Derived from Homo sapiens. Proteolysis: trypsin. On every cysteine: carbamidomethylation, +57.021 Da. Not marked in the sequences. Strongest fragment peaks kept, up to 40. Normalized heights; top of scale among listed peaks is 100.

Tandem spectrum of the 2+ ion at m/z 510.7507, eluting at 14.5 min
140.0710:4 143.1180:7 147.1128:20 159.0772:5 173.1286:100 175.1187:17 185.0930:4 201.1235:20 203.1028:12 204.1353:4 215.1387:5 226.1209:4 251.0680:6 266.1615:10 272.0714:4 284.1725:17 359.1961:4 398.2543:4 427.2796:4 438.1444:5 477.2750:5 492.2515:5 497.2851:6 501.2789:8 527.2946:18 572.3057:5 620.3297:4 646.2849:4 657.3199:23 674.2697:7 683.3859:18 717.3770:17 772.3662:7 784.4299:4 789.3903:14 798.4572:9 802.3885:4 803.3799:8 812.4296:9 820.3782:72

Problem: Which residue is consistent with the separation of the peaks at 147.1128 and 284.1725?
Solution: The gap comes to 137.0597. The residue that fits is histidine (H), residue mass 137.0589.

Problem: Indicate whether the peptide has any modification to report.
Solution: No, none.

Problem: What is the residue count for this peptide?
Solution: The peptide is 8 residues long.

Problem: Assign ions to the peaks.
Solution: 147.1128 (y1), 173.1286 (a2), 201.1235 (b2), 266.1615 (y2-H2O), 284.1725 (y2), 438.1444 (internal-YCN), 497.2851 (y4), 657.3199 (y5), 820.3782 (y6)

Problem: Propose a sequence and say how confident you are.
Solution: TVYCNVHK
Probability correct: 99%
Other candidates: none

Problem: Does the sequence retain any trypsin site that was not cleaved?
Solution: It has none.

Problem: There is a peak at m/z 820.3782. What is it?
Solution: The signal at m/z 820.3782 is annotated y6: the last 6 residues (YCNVHK), charge 1+.

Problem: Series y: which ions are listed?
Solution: y1, y2, y4, y5 and y6.